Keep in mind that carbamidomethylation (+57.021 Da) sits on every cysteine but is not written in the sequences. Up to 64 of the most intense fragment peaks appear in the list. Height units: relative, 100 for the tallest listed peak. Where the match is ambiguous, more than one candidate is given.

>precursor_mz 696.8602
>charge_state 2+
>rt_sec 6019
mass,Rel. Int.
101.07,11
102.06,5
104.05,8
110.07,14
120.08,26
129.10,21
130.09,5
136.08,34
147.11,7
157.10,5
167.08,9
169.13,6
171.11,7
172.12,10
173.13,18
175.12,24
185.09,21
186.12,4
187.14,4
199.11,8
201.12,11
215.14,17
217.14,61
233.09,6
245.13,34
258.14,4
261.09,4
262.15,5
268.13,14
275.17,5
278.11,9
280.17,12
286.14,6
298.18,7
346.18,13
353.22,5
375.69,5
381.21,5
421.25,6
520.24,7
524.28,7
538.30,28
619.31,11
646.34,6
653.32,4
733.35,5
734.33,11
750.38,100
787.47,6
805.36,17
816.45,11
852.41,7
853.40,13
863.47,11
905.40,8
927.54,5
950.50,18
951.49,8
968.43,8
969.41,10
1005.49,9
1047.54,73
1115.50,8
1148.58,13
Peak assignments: 175.12 y1+; 538.30 y4+; 750.38 y6+; 375.69 y6++; 950.50 y8+; 1047.54 y9+; 524.28 y9++; 245.13 b2+; 346.18 b3+; 733.35 y6-NH3+; 217.14 a2+; 157.10 PS-CO internal; 167.08 PS-H2O internal; 171.11 TP-CO internal; 173.13 SI-CO internal; 185.09 PS internal; 187.14 LT-CO internal; 199.11 TP internal; 201.12 SI internal; 215.14 LT internal; 268.13 TPS-H2O internal; 280.17 PSI-H2O internal; 286.14 TPS internal; 298.18 PSI internal; 104.05 imm M; 136.08 imm Y
Putative IDs:
  MLTPSIPDYTVR | secure, 99%
Cleavages seen: 6 of 11
Precursor neutral mass: 1391.706 Da
Peptide ends: one end was not made by the enzyme

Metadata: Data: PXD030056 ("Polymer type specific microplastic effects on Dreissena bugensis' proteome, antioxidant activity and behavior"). The sample analysed here came from Dreissena rostriformis bugensis. Experimental condition: material: digestive gland. Digest: trypsin. The mass spectrometer used for acquisition was Q Exactive HF-X.